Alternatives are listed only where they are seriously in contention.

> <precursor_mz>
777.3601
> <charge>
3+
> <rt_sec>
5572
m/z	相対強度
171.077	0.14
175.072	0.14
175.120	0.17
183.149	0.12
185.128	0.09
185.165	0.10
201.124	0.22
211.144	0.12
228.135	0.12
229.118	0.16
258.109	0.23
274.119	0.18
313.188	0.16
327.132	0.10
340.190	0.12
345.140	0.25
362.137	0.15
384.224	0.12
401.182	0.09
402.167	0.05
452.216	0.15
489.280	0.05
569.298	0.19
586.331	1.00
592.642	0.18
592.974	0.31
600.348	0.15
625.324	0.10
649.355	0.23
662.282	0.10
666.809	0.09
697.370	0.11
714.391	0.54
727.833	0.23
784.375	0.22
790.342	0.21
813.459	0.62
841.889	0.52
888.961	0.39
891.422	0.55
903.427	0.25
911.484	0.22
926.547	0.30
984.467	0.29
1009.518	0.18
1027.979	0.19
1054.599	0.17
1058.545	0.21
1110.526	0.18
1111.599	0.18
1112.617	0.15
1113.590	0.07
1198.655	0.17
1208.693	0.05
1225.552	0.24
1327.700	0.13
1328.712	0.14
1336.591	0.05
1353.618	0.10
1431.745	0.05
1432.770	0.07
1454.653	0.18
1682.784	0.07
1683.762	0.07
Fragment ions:
1110.526 → y_9+
1225.552 → y_10+
1353.618 → y_11+
1454.653 → y_12+
727.833 → y_12++
784.375 → y_13++
1682.784 → y_14+
841.889 → y_14++
891.422 → y_15++
984.467 → y_16++
1027.979 → y_17++
175.072 → b_2+
1336.591 → y_11-NH3+
258.109 → b_3-H2O+
345.140 → b_4-H2O+
401.182 → int. WVD
Ranking:
* SSTSWVDITQDFEDACRELK: 99%
PTMs: none
Mass error: +2.2 ppm
Bonds covered: 10 of 19
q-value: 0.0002
Taxon: Mus musculus

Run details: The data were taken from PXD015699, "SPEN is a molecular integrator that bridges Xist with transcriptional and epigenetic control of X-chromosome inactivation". Material from Mus musculus was analysed. Proteins were cut into peptides with trypsin. Acquisition details: instrument Q Exactive HF-X, fragmentation HCD.